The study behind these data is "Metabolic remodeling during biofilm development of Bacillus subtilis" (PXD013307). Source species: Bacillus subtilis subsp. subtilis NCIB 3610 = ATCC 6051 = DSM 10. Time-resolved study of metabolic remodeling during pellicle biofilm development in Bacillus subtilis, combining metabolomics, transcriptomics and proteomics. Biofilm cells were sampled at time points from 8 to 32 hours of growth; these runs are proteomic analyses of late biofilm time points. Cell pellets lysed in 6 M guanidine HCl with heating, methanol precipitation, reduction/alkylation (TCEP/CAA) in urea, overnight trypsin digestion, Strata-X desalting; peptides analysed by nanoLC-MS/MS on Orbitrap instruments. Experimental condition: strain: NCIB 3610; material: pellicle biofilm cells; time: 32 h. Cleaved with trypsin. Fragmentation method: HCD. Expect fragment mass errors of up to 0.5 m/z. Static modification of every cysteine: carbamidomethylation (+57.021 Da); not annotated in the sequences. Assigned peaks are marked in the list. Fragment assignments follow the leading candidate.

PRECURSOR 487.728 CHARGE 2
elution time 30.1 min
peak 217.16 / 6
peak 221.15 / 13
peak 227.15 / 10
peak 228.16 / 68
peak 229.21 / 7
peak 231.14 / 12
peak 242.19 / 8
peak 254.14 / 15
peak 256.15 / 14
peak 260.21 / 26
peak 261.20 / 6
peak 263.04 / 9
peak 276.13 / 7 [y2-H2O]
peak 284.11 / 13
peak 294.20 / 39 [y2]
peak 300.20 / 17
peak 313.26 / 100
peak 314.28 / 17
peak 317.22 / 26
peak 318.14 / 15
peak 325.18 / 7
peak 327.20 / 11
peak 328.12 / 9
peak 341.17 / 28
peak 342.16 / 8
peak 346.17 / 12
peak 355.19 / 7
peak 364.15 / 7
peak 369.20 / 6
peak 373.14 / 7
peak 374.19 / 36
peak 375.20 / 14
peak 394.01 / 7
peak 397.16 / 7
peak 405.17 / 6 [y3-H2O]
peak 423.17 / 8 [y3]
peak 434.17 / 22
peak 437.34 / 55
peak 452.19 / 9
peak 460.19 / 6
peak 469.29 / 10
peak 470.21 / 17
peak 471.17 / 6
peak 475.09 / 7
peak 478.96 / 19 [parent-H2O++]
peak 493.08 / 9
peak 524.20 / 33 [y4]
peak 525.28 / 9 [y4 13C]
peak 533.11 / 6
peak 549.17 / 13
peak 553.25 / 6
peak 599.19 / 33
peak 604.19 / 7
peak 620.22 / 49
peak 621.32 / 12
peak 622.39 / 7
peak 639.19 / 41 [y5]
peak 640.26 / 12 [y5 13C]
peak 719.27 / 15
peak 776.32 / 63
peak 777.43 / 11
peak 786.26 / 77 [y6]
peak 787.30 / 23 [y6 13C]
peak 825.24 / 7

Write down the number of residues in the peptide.
Peptide length = 8 residues.

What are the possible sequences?
STFDTEFK
Chance of being right: 98%